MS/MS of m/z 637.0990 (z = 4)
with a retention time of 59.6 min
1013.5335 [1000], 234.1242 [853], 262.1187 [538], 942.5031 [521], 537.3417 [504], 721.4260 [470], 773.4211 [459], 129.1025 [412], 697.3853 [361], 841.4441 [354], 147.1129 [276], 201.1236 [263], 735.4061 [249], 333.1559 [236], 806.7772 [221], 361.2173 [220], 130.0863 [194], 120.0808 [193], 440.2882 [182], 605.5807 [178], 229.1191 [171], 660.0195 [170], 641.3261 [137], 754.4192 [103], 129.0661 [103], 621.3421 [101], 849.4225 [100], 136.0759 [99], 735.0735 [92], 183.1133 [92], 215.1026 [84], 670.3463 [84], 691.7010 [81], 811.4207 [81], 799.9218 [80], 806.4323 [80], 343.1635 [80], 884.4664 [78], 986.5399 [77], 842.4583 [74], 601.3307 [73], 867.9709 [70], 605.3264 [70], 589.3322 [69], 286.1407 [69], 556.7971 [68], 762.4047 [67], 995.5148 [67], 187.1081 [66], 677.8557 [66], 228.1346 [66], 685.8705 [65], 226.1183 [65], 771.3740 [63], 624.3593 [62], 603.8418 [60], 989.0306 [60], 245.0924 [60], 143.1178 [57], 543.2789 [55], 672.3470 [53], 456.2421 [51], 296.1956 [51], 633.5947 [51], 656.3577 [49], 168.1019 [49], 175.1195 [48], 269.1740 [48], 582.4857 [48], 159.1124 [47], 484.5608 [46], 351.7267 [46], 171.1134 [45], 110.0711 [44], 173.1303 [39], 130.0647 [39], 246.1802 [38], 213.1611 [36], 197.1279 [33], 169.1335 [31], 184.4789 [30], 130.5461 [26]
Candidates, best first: {"GAVDLLDKLNHYLEDKPSPPPVK": "very strong, 99%"}
Modified residues: none
Calculated mass: 2544.3588 Da
Share of listed intensity explained: 35%
Bond coverage: 12 of 22
Neutral mass: 2544.367 Da
Order taken from the database: G1-A2, K8-Y12, L13-K16, P17-S18
Fragment matches: imm. H (110.0711), b2 (129.0661), y1-18 (129.1025), y1-17 (130.0863), imm. Y (136.0759), y1 (147.1129), b3 (228.1346), y2 (246.1802), y5^2+ (269.1740), int AVD (286.1407), b4 (343.1635), y7^2+ (361.2173), y4 (440.2882), b5 (456.2421), y5 (537.3417), y11^2+ (603.8418), y16^3+ (621.3421), b12^2+ (670.3463), y18^3+ (697.3853), y7 (721.4260), y19^3+ (735.0735), y20^3+ (773.4211), y21^3+ (806.4323), y17^2+ (989.0306)

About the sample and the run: Derived from Homo sapiens. For these spectra the fragmentation method was HCD.